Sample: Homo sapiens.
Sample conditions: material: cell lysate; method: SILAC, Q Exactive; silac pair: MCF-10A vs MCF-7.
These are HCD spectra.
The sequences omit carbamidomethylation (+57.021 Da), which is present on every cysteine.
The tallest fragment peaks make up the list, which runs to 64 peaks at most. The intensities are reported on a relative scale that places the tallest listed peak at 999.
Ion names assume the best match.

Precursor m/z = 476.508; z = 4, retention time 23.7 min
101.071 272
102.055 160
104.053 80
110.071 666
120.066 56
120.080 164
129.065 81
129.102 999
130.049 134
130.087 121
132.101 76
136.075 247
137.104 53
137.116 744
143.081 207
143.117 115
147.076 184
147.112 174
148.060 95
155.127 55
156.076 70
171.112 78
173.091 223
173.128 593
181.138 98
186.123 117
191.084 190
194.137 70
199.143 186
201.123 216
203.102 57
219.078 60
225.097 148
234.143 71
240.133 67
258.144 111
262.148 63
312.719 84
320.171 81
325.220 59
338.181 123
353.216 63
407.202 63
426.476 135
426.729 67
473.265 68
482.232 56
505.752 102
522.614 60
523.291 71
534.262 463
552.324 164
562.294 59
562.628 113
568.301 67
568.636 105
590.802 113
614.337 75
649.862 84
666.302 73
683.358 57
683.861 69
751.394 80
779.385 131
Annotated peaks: immonium Q at 101.071 | immonium H at 110.071 | y1-H2O at 129.102 | y1-NH3 at 130.087 | immonium Y at 136.075 | y1 at 147.112 | a2 at 173.128 | b2 at 201.123 | y2 at 234.143 | internal-SIG-H2O at 240.133 | internal-SIG at 258.144 | b3-H2O at 320.171 | b3 at 338.181 | b4-H2O at 407.202 | y16++++ at 426.476 | y16++++ isotope at 426.729 | y9++ at 505.752 | y15+++ at 522.614 | y10++ at 534.262 | y16+++ at 568.301 | y16+++ isotope at 568.636 | y11++ at 590.802 | y13++ at 683.358 | y13++ isotope at 683.861
Proposed sequence: SLHSIGKIGGAQNRSYSK
Est. probability: 0.90
Alternatives: none
Mods: none
Share of listed intensity explained: 52%
Protein match: Macrophage migration inhibitory factor (MIF, P14174)
Protein positions: 61-78
Protein's organism: Homo sapiens
Precursor neutral mass: 1902.003 Da